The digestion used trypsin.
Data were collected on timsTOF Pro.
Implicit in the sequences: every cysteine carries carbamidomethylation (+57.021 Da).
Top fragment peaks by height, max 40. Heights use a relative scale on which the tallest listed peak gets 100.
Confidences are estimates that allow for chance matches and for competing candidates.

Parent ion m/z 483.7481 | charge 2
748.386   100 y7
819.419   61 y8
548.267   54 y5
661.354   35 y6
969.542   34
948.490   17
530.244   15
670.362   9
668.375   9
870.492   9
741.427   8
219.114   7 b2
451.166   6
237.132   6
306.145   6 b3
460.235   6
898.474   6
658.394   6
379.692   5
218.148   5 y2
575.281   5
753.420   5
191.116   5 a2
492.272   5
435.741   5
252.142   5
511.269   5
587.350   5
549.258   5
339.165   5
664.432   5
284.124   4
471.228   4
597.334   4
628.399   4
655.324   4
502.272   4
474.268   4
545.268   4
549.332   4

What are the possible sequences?
#1 FASLSNEAK 99%

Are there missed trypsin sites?
No, none.

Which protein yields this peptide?
Epoxyqueuosine reductase (queG, A0A0H3CD15), residues 264 to 272.

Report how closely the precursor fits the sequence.
By calculation the m/z is 483.7482, which means an error of -0.2 ppm.

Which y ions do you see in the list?
y2, y5, y6, y7 and y8.